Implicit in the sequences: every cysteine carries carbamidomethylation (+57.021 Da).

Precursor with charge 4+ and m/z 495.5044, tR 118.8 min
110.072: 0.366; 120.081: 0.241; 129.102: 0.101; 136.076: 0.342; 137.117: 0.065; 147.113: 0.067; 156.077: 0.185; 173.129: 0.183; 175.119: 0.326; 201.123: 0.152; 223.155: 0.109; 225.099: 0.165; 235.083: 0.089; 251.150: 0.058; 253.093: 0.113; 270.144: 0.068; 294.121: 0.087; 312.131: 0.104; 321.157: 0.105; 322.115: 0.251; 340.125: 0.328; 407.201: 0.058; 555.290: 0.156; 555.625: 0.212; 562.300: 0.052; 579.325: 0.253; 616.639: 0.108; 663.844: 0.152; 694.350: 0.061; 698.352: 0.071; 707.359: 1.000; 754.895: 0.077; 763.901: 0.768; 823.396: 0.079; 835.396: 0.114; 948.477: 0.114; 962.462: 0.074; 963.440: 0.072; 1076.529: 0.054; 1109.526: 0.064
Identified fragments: y1 (175.119), y4 (579.325), y5 (694.350), y6 (823.396), y10 2+ (663.844), y11 2+ (707.359), y12 2+ (763.901), y13 3+ (555.290), b2 (201.123), y2-NH3 (321.157), y4-NH3 (562.300), y7-NH3 (962.462), y11-H2O 2+ (698.352), y12-H2O 2+ (754.895), a2 (173.129), int. HI-CO (223.155), int. N[+0.9840]H-CO (225.099), int. HI (251.150), int. N[+0.9840]H (253.093), int. SN[+0.9840]H-H2O (322.115), int. SN[+0.9840]H (340.125), immonium H (110.072), immonium F (120.081), immonium Y (136.076), y13 3+ 13C (555.625)
Sequence: LSN[+0.9840]HISSLFREDQIYR (0.85); LSNHISSLFREDQIYR isolated at M+1 (0.15)
The 1 Da shift has two readings: isotope or deamidation.
Modified residues: deamidation on N3; Chemical formula: C87H135N25O28; Precursor error: -1.2 ppm; Bond coverage: 9 of 15; Protein's organism: Homo sapiens

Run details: organism=Homo sapiens. Experimental condition: material: breast tumour tissue (FFPE) spiked with super-SILAC mix. The protease used was trypsin. Ion dissociation was performed by HCD.